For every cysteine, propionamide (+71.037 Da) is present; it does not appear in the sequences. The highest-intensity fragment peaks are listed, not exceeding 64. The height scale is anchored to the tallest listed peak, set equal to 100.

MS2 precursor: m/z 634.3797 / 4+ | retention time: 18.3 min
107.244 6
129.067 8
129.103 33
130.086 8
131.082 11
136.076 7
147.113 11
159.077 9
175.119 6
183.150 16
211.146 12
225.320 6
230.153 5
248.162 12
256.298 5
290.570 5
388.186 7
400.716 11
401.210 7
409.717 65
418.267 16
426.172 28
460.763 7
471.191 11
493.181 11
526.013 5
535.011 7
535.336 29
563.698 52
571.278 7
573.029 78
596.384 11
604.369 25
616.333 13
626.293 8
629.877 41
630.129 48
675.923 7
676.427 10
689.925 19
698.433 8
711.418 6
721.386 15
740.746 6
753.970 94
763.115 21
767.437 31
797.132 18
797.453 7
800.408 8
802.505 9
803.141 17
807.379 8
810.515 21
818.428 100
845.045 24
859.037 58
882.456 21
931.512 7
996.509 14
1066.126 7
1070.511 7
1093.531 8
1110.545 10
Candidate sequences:
#1 MKIRPLGERVVVKPLPSEEKTK, probability 0.90
Elemental formula: C113H200N32O31S; Calculated mass: 2533.4778 Da; Share of listed intensity explained: 58%; Cleavages seen: 6 of 21; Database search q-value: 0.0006
Identified fragments:
107.244 6 ?
129.067 8 ?
129.103 33 y1-H2O
130.086 8 y1-NH3
131.082 11 ?
136.076 7 ?
147.113 11 y1
159.077 9 ?
175.119 6 ?
183.150 16 internal PL-CO
211.146 12 internal PL
225.320 6 ?
230.153 5 y2-H2O
248.162 12 y2
256.298 5 ?
290.570 5 ?
388.186 7 ?
400.716 11 y7-H2O^2
401.210 7 ?
409.717 65 y7^2
418.267 16 ?
426.172 28 ?
460.763 7 ?
471.191 11 ?
493.181 11 ?
526.013 5 ?
535.011 7 ?
535.336 29 b14^3
563.698 52 ?
571.278 7 internal PSEEK
573.029 78 b15^3
596.384 11 ?
604.369 25 ?
616.333 13 y5-H2O
626.293 8 ?
629.877 41 parent-H2O^4
630.129 48 parent-NH3^4
675.923 7 ?
676.427 10 ?
689.925 19 b12^2
698.433 8 ?
711.418 6 ?
721.386 15 ?
740.746 6 ?
753.970 94 b13^2
763.115 21 b20^3
767.437 31 ?
797.132 18 ?
797.453 7 ?
800.408 8 ?
802.505 9 b14^2
803.141 17 ?
807.379 8 ?
810.515 21 ?
818.428 100 y7
845.045 24 ?
859.037 58 b15^2
882.456 21 ?
931.512 7 y8
996.509 14 ?
1066.126 7 ?
1070.511 7 ?
1093.531 8 ?
1110.545 10 ?

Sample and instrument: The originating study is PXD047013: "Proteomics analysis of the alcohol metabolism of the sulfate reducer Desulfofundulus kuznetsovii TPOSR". Species of origin: Desulfofundulus sp. TPOSR. Experimental condition: strain: TPOSR (DSM 110707); genome: GCF_011393055.1; material: cells; treatment: lactate (20 mM) as electron donor; time: mid-exponential phase. The protein sample was treated with trypsin for digestion. Note that the data were acquired on Orbitrap Exploris 480 with HCD fragmentation.